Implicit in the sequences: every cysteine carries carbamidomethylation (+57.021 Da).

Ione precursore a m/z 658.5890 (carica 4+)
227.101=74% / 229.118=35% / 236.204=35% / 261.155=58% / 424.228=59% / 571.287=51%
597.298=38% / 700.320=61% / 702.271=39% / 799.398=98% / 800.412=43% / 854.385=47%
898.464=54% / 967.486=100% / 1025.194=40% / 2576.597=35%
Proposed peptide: LPERDEINPEINEALVVEFYNK, probability 0.90
Modifications: none | Monoisotopic mass: 2630.3228 Da | Precursor error: +1.6 ppm | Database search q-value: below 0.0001 | Protein match: Small ribosomal subunit protein uS4 (rpsD, P66565) | Position in protein: 180-201 | Precursor neutral mass: 2630.327 Da
Peaks accounted for: PE internal = 227.101, VE internal = 229.118, y2+ = 261.155, y4+ = 571.287, b10++ = 597.298, y5+ = 700.320, y6+ = 799.398, y7+ = 898.464, b8+ = 967.486

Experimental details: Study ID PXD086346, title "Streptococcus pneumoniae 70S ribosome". The biological source of the sample is Streptococcus pneumoniae TIGR4. Experimental condition: strain: TIGR4; material: purified 70S ribosome; genotype: wild type; extract: in-gel trypsin digest, three gel slices. enzyme=trypsin. Instrument | Q Exactive HF.